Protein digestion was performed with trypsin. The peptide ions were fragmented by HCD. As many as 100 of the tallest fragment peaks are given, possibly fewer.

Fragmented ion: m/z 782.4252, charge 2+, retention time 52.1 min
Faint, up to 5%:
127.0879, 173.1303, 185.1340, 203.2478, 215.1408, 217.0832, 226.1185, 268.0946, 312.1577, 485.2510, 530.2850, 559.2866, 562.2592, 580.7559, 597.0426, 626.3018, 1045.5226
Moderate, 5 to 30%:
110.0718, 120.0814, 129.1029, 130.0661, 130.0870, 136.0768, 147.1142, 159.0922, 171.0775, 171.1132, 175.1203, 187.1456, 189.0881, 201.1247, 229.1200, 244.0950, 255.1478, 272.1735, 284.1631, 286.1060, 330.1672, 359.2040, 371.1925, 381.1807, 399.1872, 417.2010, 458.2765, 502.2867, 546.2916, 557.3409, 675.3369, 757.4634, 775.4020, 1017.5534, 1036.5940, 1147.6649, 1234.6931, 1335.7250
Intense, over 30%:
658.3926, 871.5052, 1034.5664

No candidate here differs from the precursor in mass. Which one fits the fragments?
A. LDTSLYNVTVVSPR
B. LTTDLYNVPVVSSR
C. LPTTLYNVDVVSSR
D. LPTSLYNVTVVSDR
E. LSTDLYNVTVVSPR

Which one? A, LDTSLYNVTVVSPR. Counting the matched b and y ions gives 16 for A, 2 for B, 1 for C, 1 for D and 13 for E.

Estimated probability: 99%
Peaks accounted for: 1034.5664: y9+ | 871.5052: y8+ | 658.3926: y6+ | 757.4634: y7+ | 1147.6649: y10+ | 229.1200: b2+ | 359.2040: y3+ | 399.1872: b4-H2O+ | 458.2765: y4+ | 136.0768: imm. Y | 272.1735: y2+ | 1234.6931: y11+ | 201.1247: a2+ | 557.3409: y5+ | 175.1203: y1+ | 284.1631: internal-VSP | 171.0775: internal-TS-H2O | 675.3369: b6-H2O+ | 417.2010: b4+ | 330.1672: b3+ | 255.1478: y2-NH3+ | 1017.5534: y9-NH3+ | 502.2867: a5+ | 189.0881: internal-TS | 1335.7250: y12+ | 312.1577: b3-H2O+ | 217.0832: internal-DT | 530.2850: b5+